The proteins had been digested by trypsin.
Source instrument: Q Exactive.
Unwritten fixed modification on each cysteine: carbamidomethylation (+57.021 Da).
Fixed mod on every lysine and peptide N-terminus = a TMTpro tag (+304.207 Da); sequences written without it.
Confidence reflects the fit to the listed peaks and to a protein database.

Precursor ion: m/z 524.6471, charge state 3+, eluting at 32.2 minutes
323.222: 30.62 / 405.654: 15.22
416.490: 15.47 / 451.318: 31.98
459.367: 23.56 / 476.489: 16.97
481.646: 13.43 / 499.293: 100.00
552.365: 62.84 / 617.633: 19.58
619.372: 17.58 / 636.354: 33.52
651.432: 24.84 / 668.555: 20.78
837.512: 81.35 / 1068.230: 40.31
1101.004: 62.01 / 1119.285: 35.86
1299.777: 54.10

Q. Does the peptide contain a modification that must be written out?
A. No, there is none to report.

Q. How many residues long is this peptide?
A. The peptide is 8 residues long.

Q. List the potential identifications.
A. GHHVWVTK (0.99)

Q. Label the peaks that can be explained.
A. 451.318 (y(1)), 499.293 (b(2)), 552.365 (y(2)), 636.354 (b(3)), 651.432 (y(3)), 837.512 (y(4))

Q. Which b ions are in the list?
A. b2 and b3.

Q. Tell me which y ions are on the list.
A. y1, y2, y3 and y4.

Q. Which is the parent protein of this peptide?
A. Large ribosomal subunit protein mL46 (MRPL46, Q9H2W6), residues 250 to 257.